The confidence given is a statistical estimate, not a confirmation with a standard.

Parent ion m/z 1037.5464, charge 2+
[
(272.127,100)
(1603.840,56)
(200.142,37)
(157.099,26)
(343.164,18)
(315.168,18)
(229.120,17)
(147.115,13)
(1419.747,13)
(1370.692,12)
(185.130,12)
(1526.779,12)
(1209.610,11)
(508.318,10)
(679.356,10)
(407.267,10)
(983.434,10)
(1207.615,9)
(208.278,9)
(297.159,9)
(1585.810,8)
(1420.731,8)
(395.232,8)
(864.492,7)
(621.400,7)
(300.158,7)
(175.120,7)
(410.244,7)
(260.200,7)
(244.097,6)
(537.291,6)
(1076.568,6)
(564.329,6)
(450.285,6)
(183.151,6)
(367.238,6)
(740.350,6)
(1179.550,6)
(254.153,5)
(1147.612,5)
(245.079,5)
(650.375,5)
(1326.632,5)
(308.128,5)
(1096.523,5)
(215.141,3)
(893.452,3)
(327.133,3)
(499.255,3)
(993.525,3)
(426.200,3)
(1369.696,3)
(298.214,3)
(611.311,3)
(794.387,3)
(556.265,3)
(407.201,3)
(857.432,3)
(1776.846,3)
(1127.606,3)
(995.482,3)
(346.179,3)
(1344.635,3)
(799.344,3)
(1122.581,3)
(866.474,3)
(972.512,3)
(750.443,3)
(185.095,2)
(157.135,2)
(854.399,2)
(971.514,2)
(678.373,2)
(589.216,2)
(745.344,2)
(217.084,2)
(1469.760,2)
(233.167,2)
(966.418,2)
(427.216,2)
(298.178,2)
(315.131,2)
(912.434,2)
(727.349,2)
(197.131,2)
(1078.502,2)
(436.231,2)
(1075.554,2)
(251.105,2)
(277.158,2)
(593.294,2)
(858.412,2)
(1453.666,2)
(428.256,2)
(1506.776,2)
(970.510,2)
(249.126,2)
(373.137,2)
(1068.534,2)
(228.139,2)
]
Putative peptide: unknown
Precursor neutral mass: 2073.078 Da

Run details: The sample was taken from Borreliella burgdorferi. The sample: strain: B31; time: stationary phase; method: Q Exactive.